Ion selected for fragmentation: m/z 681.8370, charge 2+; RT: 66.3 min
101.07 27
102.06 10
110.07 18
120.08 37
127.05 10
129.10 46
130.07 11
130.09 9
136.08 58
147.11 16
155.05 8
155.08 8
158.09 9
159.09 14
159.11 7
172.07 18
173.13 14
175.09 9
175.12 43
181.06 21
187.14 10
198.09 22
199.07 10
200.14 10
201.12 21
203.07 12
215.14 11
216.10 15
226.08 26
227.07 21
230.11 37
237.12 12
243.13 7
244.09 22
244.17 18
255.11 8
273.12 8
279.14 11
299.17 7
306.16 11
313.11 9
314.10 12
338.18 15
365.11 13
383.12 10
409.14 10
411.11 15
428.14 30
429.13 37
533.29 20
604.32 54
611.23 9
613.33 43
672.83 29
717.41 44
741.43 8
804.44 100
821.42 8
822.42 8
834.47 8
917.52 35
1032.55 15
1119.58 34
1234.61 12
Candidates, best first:
- QDSDLSLANLMR, probability 99%
Modified residues: none; Formula: C55H95N17O21S; Precursor error: -1.1 ppm; Intensity explained: 52%; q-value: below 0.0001; Species: Drosophila melanogaster; Precursor neutral mass: 1361.659 Da
Fragment annotation: 175.12 = y1; 306.16 = y2; 533.29 = y4; 604.32 = y5; 717.41 = y6; 804.44 = y7; 917.52 = y8; 1032.55 = y9; 1119.58 = y10; 1234.61 = y11; 244.09 = b2; 158.09 = y1-NH3; 226.08 = b2-H2O; 227.07 = b2-NH3; 313.11 = b3-H2O; 314.10 = b3-NH3; 428.14 = b4-H2O; 429.13 = b4-NH3; 101.07 = a1; 216.10 = a2; 672.83 = p-H2O^2; 173.13 = internal LS-CO; 201.12 = internal LS; 203.07 = internal DS; 299.17 = internal LAN

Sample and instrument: The specimen is from Drosophila melanogaster. Proteins were proteolysed with trypsin. Mass spectrometer: Q Exactive. Fragmentation method: HCD.